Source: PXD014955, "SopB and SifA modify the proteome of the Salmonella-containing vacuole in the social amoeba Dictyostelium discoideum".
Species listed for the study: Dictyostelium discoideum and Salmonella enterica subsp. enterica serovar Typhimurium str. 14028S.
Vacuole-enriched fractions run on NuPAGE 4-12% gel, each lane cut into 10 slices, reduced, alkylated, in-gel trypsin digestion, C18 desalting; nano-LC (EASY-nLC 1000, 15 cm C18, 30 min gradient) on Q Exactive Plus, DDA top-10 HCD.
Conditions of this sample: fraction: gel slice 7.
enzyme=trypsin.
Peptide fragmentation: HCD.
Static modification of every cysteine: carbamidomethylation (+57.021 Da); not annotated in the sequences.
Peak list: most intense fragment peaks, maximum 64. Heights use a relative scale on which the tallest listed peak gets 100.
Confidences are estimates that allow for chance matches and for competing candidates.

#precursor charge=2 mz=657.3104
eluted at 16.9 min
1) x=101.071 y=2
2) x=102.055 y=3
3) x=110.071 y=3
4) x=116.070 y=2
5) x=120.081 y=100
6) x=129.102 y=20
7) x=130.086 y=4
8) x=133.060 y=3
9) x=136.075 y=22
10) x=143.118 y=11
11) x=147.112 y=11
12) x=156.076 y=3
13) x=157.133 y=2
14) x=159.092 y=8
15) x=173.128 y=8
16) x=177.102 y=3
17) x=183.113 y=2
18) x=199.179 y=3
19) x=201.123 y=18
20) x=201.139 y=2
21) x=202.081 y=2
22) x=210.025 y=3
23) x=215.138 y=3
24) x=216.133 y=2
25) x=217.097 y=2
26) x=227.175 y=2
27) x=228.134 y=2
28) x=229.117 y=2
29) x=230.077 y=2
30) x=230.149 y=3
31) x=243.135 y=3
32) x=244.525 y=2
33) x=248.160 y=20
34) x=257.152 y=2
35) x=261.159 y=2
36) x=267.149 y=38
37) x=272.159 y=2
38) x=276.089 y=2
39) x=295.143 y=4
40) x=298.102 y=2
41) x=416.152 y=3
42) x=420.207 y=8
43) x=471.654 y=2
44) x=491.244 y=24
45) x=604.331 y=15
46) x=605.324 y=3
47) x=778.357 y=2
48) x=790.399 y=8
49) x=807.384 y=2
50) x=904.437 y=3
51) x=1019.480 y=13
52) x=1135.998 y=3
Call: FFDNWIAGDTK (99%)
Chemical formula: C62H84N14O18
Theoretical neutral mass: 1312.6088 Da
Precursor mass error: -1.9 ppm
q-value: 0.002
Observed mass: 1312.606 Da
Residues the ladder does not order: G8-D9
Labelled peaks:
147.112 → y(1) +K
248.160 → y(2) +T
420.207 → y(4) +GD
491.244 → y(5) +A
604.331 → y(6) +I
790.399 → y(7) +W
904.437 → y(8) +N
1019.480 → y(9) +D
295.143 → b(2) +FF
129.102 → y(1)-H2O
130.086 → y(1)-NH3
230.149 → y(2)-H2O
267.149 → a(2)
202.081 → int. DN-CO
230.077 → int. DN
416.152 → int. DNW
120.081 → imm F
159.092 → imm W